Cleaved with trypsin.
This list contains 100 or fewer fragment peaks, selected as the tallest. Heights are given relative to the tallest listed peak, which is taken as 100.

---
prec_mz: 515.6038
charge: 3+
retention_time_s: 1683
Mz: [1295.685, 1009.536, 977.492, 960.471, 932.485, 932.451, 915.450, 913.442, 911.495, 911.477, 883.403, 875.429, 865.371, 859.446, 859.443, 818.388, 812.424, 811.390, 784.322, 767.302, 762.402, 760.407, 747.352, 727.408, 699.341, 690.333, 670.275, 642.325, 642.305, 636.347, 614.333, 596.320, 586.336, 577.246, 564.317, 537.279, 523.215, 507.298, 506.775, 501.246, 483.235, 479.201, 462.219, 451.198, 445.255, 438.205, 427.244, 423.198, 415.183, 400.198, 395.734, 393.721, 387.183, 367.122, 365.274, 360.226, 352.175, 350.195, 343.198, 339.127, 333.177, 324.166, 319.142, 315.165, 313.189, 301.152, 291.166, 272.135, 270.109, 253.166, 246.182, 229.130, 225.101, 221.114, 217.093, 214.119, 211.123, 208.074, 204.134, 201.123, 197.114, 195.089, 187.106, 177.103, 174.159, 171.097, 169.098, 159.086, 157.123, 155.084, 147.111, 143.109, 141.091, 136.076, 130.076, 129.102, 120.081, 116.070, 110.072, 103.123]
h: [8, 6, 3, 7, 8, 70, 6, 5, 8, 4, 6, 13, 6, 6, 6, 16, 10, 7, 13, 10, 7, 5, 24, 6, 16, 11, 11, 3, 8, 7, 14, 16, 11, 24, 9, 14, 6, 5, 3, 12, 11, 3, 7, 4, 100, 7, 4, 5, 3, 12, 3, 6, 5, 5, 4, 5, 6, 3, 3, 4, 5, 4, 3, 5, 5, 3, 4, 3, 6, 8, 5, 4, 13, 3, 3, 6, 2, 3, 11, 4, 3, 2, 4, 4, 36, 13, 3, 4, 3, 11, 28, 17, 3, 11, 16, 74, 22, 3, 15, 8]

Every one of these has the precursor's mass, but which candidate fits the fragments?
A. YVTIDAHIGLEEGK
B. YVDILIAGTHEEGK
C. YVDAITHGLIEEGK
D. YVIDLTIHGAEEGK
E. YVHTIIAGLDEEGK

E
b and y ion matches: 4 for A, 4 for B, 4 for C, 5 for D and 12 for E.

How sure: 0.99
Peak annotations:
129.10	y1-H2O+
147.11	y1+
747.35	y7+
577.25	y5+
596.32	b5-H2O+
818.39	y8+
110.07	imm. H
614.33	b5+
501.25	b4+
400.20	b3+
483.24	b4-H2O+
204.13	y2+
586.34	a5+
136.08	imm. Y
690.33	y6+
462.22	y4+
727.41	b6+
315.17	y3-H2O+
333.18	y3+
187.11	y2-NH3+
415.18	GLDE internal